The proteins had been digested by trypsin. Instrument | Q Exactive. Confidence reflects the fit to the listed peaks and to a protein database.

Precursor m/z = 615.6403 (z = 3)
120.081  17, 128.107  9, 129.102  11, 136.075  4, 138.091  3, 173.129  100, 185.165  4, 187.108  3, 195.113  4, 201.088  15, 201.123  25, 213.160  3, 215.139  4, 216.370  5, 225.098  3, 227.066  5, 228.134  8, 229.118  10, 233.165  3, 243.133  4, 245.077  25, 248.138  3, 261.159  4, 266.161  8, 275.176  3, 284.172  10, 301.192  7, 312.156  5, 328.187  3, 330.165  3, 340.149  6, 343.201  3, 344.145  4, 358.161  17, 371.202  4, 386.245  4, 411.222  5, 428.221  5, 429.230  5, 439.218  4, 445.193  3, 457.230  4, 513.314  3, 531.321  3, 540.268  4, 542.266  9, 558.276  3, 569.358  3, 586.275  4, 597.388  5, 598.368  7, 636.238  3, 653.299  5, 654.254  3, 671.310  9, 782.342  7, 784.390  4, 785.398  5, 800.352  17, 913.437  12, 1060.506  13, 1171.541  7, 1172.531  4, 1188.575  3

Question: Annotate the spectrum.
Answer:
* 284.172 = y2
* 371.202 = y3
* 428.221 = y4
* 542.266 = y5
* 671.310 = y6
* 800.352 = y7
* 913.437 = y8
* 1060.506 = y9
* 201.123 = b2
* 330.165 = b3
* 445.193 = b4
* 558.276 = b5
* 785.398 = b7
* 129.102 = y1-18
* 266.161 = y2-18
* 653.299 = y6-18
* 782.342 = y7-18
* 1171.541 = y10-17
* 586.275 = y10-17^2+
* 312.156 = b3-18
* 540.268 = b5-18
* 173.129 = a2
* 185.165 = int(LV-28)
* 213.160 = int(LV)
* 215.139 = int(IE-28)
* 225.098 = int(SH)
* 227.066 = int(ED-18)
* 228.134 = int(VQ)
* 229.118 = int(VE)
* 233.165 = int(FI-28)
* 243.133 = int(IE)
* 245.077 = int(ED)
* 261.159 = int(FI)
* 328.187 = int(DLV)
* 340.149 = int(EDL-18)
* 344.145 = int(VED)
* 358.161 = int(EDL)
* 457.230 = int(VEDL)
* 120.081 = F immonium

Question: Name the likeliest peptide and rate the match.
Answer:
1. TVEDLVQFIEENGSHK: 0.99

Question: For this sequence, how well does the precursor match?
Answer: By calculation the m/z is 615.6390, which means an error of +2.1 ppm.